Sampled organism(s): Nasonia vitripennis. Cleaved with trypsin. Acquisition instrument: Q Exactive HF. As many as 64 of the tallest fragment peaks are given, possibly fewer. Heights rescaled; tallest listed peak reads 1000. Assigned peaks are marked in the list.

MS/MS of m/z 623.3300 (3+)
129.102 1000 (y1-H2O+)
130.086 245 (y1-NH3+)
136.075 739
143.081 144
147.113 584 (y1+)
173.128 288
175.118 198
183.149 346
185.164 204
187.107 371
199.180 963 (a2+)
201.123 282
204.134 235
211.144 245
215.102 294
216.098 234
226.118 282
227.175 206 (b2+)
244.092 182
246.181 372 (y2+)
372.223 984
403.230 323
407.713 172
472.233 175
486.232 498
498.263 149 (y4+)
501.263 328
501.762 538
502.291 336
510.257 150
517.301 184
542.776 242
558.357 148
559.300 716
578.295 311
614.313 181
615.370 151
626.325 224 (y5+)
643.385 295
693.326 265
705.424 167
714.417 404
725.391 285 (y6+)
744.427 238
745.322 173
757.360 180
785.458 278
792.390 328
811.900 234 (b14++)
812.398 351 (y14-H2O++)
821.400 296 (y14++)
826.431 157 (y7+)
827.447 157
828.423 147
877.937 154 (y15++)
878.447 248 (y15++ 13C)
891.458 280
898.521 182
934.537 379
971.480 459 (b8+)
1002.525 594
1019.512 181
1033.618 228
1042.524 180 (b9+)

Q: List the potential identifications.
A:
1. LIGREWTDATVQHDVK (confidence 0.99)